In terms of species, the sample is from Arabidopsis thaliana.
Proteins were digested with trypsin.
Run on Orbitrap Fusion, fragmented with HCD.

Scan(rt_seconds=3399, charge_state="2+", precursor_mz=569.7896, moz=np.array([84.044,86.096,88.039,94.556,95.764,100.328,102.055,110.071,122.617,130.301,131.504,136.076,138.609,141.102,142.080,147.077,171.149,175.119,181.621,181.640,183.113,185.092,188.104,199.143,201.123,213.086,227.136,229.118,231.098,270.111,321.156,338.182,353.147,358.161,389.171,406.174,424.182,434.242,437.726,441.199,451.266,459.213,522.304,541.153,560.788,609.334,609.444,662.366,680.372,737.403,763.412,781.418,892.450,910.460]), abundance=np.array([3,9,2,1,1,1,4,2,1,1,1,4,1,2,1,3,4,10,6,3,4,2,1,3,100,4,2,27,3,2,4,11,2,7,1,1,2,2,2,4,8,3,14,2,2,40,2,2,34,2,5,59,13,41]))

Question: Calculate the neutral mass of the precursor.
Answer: 1137.565 Da, obtained as 2 × (m/z − 1.00728).

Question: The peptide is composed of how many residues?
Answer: The peptide has 10 residues.

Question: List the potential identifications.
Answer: DLETASAIYR, probability 99%

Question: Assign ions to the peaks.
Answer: 175.119 [y1], 338.182 [y2], 451.266 [y3], 522.304 [y4], 609.334 [y5], 680.372 [y6], 781.418 [y7], 910.460 [y8], 229.118 [b2], 358.161 [b3], 459.213 [b4], 321.156 [y2-NH3], 434.242 [y3-NH3], 662.366 [y6-H2O], 763.412 [y7-H2O], 892.450 [y8-H2O], 441.199 [b4-H2O], 88.039 [a1], 201.123 [a2], 560.788 [precursor-H2O^2], 213.086 [int(ET-H2O)], 231.098 [int(ET)], 84.044 [imm(E-H2O)], 86.096 [imm(L/I)], 102.055 [imm(E)], 136.076 [imm(Y)]

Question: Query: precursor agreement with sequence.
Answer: A theoretical m/z of 569.7906 puts the error at -1.7 ppm.

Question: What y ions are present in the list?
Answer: y1, y2, y3, y4, y5, y6, y7 and y8.

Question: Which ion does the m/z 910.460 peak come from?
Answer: Identity of m/z 910.460: y8 - the last 8 residues (ETASAIYR), charge 1+.